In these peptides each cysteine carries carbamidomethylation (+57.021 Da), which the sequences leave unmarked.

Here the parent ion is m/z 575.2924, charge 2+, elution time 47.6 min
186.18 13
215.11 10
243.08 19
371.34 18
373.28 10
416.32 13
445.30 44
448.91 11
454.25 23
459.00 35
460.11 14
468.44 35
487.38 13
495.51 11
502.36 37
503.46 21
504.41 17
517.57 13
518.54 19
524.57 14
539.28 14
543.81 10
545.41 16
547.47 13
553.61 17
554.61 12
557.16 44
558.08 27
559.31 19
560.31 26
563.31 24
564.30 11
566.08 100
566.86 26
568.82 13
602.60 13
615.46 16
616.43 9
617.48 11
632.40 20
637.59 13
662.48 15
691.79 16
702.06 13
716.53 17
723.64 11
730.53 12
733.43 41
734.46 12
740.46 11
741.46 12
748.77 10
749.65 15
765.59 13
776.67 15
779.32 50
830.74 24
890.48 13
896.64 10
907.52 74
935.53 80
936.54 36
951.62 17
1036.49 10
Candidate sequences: {"IEQFENEIK": "99%"}
PTMs: none
Monoisotopic mass: 1148.5714 Da
Precursor mass error: -1.0 ppm
Matched intensity: 25%
Protein match: Uncharacterized protein (NWMN_2036, A0A0H3K9T3)
Order taken from the database: E5-E7, I8-K9
Matched peaks: 215.11 a2, 243.08 b2, 371.34 b3, 454.25 y7²⁺, 566.08 precursor-H2O²⁺, 632.40 y5, 779.32 y6, 890.48 b7, 907.52 y7, 1036.49 y8

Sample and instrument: Species of origin: Staphylococcus aureus subsp. aureus str. Newman. Experimental condition: strain: Newman; material: cells; medium: chemically defined medium without methionine; treatment: methionine addition after methionine deprivation; dose: 10 mM methionine; time: 60 min after methionine addition; method: Orbitrap Elite, label-free. Protease used: trypsin. Fragmentation type: CID. Expect fragment mass errors of up to 0.5 m/z.